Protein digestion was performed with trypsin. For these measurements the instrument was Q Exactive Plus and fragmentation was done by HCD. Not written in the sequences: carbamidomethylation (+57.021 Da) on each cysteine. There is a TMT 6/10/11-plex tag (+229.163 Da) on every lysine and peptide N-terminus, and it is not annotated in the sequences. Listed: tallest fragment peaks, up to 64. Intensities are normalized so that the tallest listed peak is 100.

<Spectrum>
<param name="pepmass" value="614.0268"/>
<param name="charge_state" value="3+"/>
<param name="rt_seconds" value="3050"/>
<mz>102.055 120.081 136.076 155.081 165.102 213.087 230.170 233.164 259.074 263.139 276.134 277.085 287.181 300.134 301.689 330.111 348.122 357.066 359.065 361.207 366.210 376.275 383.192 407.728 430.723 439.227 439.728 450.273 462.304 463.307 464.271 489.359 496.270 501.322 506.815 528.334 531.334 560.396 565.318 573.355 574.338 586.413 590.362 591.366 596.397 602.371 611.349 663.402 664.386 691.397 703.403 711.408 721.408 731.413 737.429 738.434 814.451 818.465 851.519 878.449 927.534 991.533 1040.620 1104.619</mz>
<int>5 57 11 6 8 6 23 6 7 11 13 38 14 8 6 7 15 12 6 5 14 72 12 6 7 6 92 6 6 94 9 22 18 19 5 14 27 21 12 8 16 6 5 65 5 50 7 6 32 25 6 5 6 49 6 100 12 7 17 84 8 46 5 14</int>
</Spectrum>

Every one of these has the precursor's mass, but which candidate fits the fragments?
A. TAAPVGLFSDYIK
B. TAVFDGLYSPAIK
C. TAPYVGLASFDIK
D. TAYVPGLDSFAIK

D; TAYVPGLDSFAIK. Totals of matched b and y ions: 2 for A, 4 for B, 3 for C and 6 for D.

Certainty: fairly confident
Fragment assignments: 120.081 (Imm-F); 136.076 (Imm-Y); 230.170 (whole tag); 376.275 (y1); 489.359 (y2); 560.396 (y3); 565.318 (b3); 664.386 (b4); 818.465 (b6)
Probable second peptide in the scan: TSLAEM(ox)LLFQSK/3 at m/z 614.69, with 463.307 (y2); 531.334 (b3); 591.366 (y3); 602.371 (b4); 731.413 (b5); 738.434 (y4); 851.519 (y5); 878.449 (b6); 991.533 (b7); 1104.619 (b8)